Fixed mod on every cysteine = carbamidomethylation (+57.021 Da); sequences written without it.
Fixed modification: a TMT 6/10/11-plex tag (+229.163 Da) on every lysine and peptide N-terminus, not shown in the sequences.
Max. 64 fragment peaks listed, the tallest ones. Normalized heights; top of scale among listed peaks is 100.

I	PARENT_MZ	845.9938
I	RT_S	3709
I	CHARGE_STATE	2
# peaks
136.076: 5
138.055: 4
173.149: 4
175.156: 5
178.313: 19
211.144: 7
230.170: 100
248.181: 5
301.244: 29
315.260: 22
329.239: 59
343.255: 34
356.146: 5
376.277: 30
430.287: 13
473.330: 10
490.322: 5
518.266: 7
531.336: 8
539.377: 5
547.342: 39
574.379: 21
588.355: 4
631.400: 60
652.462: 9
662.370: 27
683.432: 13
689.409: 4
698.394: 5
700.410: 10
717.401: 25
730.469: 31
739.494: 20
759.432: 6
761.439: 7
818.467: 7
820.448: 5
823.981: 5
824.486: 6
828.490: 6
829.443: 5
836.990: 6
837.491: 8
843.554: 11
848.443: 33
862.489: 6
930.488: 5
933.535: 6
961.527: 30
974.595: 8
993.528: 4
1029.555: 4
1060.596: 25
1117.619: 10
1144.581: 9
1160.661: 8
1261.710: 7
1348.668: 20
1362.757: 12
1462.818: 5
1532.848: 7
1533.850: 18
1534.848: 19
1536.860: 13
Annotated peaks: 376.277 y1; 574.379 y3; 631.400 y4; 730.469 y5; 843.554 y6; 974.595 y7; 1160.661 y9; 1261.710 y10; 1362.757 y11; 329.239 b1; 430.287 b2; 531.336 b3; 588.355 b4; 717.401 b5; 848.443 b6; 961.527 b7; 1060.596 b8; 1117.619 b9; 301.244 a1; 689.409 a5; 820.448 a6; 933.535 a7; 836.990 prec-H2O 2+; 837.491 prec-NH3 2+; 230.170 whole tag
Best match: VTTGEMIVGPTK 99%
Mods: only the fixed ones; Elemental formula: C69[13C]8H133N15[15N]2O22S; Error: -0.6 ppm; Share of listed intensity explained: 57%; Bonds covered: 10 of 11; Precursor neutral mass: 1689.973 Da

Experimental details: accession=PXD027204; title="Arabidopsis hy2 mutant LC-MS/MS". Derived from Arabidopsis thaliana. Sample conditions: strain: Col-4; material: seedlings; genotype: wild type; medium: half-strength Murashige and Skoog, 1% sucrose, agar; fraction: 5. The peptides result from digestion with trypsin. The peptide ions were fragmented by HCD; the mass spectrometer was Orbitrap Fusion Lumos.